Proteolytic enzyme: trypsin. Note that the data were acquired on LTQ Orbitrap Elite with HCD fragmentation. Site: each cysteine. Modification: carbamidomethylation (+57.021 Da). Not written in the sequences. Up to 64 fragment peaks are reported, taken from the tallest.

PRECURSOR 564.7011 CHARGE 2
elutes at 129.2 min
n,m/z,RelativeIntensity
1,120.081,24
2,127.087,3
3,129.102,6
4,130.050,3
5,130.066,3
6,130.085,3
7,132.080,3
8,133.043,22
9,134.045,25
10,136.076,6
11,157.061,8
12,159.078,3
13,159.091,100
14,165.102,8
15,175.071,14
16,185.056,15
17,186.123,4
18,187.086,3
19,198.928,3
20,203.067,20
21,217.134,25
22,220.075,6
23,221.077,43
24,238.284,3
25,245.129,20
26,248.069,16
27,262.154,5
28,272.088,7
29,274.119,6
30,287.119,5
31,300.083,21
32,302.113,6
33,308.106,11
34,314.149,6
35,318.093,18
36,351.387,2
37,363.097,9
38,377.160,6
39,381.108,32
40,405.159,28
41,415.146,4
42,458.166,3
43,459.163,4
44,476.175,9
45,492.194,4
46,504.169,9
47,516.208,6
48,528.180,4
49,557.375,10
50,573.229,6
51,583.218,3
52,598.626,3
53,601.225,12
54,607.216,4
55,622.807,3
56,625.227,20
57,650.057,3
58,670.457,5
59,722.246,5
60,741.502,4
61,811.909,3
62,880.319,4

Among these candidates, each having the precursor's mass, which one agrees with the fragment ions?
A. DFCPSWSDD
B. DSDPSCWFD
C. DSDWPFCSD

Choice C, DSDWPFCSD.

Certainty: 0.99
Peak assignments: 159.091 [imm(W)] | 221.077 [y2+] | 381.108 [y3+] | 405.159 [internal PFC] | 134.045 [y1+] | 217.134 [internal PF-CO] | 120.081 [imm(F)] | 133.043 [imm(C(cam))] | 300.083 [b3-H2O+] | 245.129 [internal PF] | 625.227 [y5+] | 203.067 [b2+] | 318.093 [b3+] | 248.069 [internal CS] | 185.056 [b2-H2O+] | 175.071 [a2+] | 601.225 [b5+] | 308.106 [internal FC] | 476.175 [a4+] | 363.097 [y3-H2O+] | 504.169 [b4+] | 573.229 [a5+] | 302.113 [internal DW] | 274.119 [internal DW-CO] | 220.075 [internal CS-CO] | 607.216 [y5-H2O+] | 528.180 [y4+] | 492.194 [internal PFCS] | 583.218 [b5-H2O+]